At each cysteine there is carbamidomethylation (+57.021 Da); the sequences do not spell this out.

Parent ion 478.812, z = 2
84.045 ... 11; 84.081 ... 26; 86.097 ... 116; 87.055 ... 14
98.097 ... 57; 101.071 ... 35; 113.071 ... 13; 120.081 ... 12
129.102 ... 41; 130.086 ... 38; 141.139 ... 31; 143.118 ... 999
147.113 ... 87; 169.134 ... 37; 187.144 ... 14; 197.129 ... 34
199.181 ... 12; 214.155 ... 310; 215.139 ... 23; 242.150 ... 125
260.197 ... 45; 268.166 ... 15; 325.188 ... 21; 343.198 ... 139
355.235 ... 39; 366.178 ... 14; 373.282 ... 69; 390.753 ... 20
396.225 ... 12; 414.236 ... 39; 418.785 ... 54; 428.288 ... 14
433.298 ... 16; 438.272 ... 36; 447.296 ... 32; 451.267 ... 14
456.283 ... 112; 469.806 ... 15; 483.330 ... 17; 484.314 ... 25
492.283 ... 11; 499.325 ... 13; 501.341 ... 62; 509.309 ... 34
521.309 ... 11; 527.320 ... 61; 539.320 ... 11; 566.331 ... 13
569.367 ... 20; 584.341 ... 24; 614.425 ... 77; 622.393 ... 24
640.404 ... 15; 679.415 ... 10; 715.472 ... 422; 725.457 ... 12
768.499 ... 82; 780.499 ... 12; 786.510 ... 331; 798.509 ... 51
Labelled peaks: 147.113 (y1 +K), 260.197 (y2 +I), 715.472 (y6), 786.510 (y7 +A), 242.150 (b2 +(+42.01)-KA), 355.235 (b3 +I), 129.102 (y1-H2O), 130.086 (y1-NH3), 768.499 (y7-H2O), 679.415 (b6-H2O), 143.118 (a1), 214.155 (a2), 469.806 (parent-H2O++), 187.144 (internal TI-CO), 197.129 (internal TI-H2O), 215.139 (internal TI), 325.188 (internal LQT-H2O), 343.198 (internal LQT), 456.283 (internal ILQT), 84.045 (Q-NH3 immonium), 84.081 (K-NH3 immonium), 86.097 (L/I immonium), 101.071 (Q immonium)
Peptide matches:
1) (+42.01)-KAILQTIK: 0.98
Theoretical neutral mass: 955.6066 Da
Measured neutral mass: 955.609 Da
Order not fixed by the main ion series: L4-T6

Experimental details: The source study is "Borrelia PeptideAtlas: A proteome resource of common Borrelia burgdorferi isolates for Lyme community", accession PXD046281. Sample from Borreliella burgdorferi. Sample conditions: run type: fraction series; strain: B31-5A4; extract: total proteome, high pH reversed-phase fractionation; fraction: fraction 11.